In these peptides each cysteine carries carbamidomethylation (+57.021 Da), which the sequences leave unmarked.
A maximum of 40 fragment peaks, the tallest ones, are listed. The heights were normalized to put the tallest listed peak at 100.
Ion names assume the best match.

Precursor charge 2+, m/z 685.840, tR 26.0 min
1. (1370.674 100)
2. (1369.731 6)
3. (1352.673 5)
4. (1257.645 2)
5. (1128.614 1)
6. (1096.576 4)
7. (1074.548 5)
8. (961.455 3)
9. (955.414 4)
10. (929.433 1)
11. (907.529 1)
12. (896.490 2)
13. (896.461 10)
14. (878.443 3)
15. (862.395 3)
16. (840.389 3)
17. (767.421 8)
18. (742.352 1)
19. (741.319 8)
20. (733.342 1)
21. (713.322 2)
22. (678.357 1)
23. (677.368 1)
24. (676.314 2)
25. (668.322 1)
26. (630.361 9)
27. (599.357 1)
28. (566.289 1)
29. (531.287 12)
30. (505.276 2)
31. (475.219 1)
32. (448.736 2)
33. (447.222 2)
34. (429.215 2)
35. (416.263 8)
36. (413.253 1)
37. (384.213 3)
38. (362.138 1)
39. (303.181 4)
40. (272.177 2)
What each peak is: 303.181 -> y3, 416.263 -> y4, 531.287 -> y5, 630.361 -> y6, 767.421 -> y7, 384.213 -> y7++, 896.461 -> y8, 448.736 -> y8++, 505.276 -> y9++, 1096.576 -> y10, 362.138 -> b3, 475.219 -> b4, 741.319 -> b6, 840.389 -> b7, 955.414 -> b8, 878.443 -> y8-H2O, 447.222 -> a4, 1370.674 -> parent
Top hit: (-17.03)-QYSIEHVDLGAR [confident, 99%]
PTMs: cyclisation to pyroglutamate on the N-terminus
Elemental formula: C60H91N17O20
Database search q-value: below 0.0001
Taxon: Mus musculus
Precursor neutral mass: 1369.665 Da
Order taken from the database: Q1-Y2, G10-R12

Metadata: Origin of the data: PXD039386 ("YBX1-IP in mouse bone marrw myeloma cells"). Source species: Mus musculus. Experimental condition: material: bone marrow myeloma cells; treatment: immunoprecipitation with anti-YBX1 antibody; extract: YBX1 immunoprecipitate, in-gel trypsin digest. Proteolysis: trypsin. The spectra come from Q Exactive HF, and fragmentation was by CID.